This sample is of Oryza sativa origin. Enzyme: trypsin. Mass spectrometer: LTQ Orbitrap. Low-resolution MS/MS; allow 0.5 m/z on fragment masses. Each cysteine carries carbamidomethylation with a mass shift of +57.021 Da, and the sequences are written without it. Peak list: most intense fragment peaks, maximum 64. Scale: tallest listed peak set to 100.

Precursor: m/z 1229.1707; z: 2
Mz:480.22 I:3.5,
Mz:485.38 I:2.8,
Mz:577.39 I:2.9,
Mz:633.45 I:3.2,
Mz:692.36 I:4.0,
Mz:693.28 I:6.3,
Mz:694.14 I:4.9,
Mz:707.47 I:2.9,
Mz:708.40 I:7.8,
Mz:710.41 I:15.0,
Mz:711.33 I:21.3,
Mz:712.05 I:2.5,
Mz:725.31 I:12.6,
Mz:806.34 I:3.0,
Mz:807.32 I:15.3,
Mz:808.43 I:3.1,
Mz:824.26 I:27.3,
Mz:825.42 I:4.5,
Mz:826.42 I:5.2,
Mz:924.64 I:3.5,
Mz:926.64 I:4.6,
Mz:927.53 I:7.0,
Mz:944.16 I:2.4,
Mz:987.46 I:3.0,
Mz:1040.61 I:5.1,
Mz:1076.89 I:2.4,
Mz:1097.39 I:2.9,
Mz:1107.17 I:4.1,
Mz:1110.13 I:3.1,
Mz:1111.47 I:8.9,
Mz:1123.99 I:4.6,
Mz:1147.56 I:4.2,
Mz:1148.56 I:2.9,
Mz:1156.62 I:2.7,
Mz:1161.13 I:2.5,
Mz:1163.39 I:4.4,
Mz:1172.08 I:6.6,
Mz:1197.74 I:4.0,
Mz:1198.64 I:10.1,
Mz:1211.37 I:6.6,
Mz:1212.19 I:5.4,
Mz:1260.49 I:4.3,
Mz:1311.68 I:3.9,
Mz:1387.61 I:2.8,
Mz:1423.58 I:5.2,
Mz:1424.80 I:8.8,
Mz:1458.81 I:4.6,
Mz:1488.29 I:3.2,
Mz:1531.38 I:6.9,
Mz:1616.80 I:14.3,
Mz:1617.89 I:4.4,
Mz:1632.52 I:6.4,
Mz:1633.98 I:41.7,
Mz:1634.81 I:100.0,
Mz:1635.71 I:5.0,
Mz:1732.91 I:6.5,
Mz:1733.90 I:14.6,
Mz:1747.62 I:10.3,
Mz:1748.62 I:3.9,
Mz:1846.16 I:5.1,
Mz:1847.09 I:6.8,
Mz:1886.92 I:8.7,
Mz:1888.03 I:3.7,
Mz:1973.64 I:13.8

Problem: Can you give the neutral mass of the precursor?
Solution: That works out to 2456.327 Da: (m/z − 1.00728) × 2.

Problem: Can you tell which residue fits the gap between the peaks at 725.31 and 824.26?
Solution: The gap equals 98.95 and corresponds to valine (V), which has a residue mass of 99.07.

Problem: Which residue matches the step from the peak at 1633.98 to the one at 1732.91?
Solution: Gap: 98.93 | Match: valine (V) | Residue mass: 99.07

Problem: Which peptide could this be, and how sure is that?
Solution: NPEISALVPILLSALTDPNNHTK
Certainty: 0.99
Other possibilities: -

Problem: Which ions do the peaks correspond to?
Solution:
y(6)-H2O 692.36
y(6)-NH3 693.28
b(7)-H2O 707.47
b(7)-NH3 708.40
y(6) 710.41
b(7) 725.31
b(8)-H2O 806.34
b(8)-NH3 or y(7)-H2O 807.32
b(8) 824.26
b(11) 1147.56
b(11) 13C 1148.56
y(22)^2+ 1172.08
y(13) 1423.58
y(15)-NH3 1616.80
y(15)-NH3 13C 1617.89
y(15) 1633.98
y(16) 1732.91
y(17) 1846.16
y(17) 13C 1847.09

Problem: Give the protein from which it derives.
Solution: HEAT repeat, putative (Q53K35), residues 1492 to 1514; number of other genes with the same peptide: 5.

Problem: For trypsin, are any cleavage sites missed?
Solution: No missed sites.

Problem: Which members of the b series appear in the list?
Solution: b7, b8 and b11.

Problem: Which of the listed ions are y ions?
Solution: y6, y13, y15, y16, y17 and y22.